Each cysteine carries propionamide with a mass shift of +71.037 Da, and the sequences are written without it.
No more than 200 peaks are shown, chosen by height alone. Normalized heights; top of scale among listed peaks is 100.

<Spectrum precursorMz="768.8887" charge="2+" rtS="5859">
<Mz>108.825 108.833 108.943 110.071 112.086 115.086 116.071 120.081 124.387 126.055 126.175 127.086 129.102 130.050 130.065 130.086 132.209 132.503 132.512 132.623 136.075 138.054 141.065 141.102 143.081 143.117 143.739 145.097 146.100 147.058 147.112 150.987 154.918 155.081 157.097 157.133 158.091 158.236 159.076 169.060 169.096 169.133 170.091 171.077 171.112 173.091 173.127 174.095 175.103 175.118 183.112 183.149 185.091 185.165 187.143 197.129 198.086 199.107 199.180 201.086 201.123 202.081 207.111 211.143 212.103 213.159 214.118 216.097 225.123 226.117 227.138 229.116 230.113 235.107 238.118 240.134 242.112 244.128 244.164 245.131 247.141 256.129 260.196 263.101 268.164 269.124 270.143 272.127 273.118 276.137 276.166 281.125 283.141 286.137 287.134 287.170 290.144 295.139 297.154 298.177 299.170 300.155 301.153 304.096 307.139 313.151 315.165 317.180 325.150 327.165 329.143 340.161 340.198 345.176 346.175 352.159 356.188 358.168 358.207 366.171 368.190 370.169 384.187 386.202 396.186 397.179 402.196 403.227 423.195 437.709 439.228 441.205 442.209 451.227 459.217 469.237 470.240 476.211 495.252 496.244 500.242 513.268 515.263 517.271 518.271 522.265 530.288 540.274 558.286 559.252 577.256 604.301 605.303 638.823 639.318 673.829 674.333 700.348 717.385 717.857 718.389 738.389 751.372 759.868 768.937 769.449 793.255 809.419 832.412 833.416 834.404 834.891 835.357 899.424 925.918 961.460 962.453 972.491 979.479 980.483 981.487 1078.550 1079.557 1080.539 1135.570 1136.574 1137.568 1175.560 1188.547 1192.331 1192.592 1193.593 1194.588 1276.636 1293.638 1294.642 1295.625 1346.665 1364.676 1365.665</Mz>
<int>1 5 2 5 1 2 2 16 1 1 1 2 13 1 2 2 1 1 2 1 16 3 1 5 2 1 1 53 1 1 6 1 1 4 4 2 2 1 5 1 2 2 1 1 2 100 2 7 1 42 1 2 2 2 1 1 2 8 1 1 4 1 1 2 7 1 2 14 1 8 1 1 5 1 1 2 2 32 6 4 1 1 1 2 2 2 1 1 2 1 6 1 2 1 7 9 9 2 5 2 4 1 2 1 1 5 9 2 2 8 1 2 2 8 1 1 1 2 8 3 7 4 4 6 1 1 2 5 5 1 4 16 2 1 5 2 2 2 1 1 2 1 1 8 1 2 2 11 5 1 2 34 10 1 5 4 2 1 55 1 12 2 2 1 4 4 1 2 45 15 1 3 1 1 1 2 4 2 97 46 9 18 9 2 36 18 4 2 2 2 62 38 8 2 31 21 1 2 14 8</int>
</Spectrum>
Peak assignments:
175.118  y1
290.144  y2
403.227  y3
517.271  y4
604.301  y5
717.385  y6
832.412  y7
979.479  y8
1078.550  y9
1135.570  y10
1192.592  y11
1293.638  y12
1364.676  y13
173.091  b2
244.128  b3
345.176  b4
402.196  b5
459.217  b6
558.286  b7
158.091  y1-NH3
273.118  y2-NH3
386.202  y3-NH3
500.242  y4-NH3
961.460  y8-H2O
962.453  y8-NH3
1175.560  y11-NH3
1346.665  y13-H2O
673.829  y13-H2O^2
155.081  b2-H2O
226.117  b3-H2O
327.165  b4-H2O
384.187  b5-H2O
441.205  b6-H2O
540.274  b7-H2O
145.097  a2
317.180  a4
530.288  a7
115.086  AA-CO internal
129.102  GV-CO internal
141.065  TG-H2O internal
143.081  AA internal
157.097  GV internal
159.076  TG internal
173.127  IS-CO internal
183.112  IS-H2O internal
198.086  TGG-H2O internal
201.123  IS internal
202.081  SN internal
212.103  ATG-H2O internal
214.118  GGV internal
216.097  TGG internal
229.116  DI internal
230.113  ATG internal
235.107  FD-CO internal
247.141  VF internal
263.101  FD internal
287.134  ATGG internal
297.154  ISN-H2O internal
315.165  ISN internal
112.086  Imm-R-NH3
120.081  Imm-F
146.100  a2 M+1
174.095  b2 M+1
245.131  b3 M+1
346.175  b4 M+1
442.209  b6-H2O M+1
518.271  y4 M+1
605.303  y5 M+1
674.333  y13-H2O^2 M+1
718.389  y6 M+1
833.416  y7 M+1
980.483  y8 M+1
981.487  y8 M+2
1079.557  y9 M+1
1136.574  y10 M+1
1137.568  y10 M+2
1193.593  y11 M+1
1194.588  y11 M+2
1294.642  y12 M+1
Peptide call: TAATGGVFDISNLDR
Match confidence: near certain
Calculated monoisotopic mass: 1535.7580 Da
Precursor mass error: +3.2 ppm
Backbone bonds with an ion: 13 of 14
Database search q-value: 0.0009
Protein match: Creatine kinase U-type, mitochondrial (CKMT1A, P12532)
Protein's organism: Homo sapiens
Cleavage: one end was not made by the enzyme

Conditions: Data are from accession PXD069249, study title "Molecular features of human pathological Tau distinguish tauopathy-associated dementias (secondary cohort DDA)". Sample from Homo sapiens. Recorded for this sample: material: brain tissue, Brodmann area 39; extract: sarkosyl-insoluble fraction; clinical group: corticobasal degeneration. enzyme=trypsin. Instrument used: Q Exactive HF. Fragmentation used: HCD.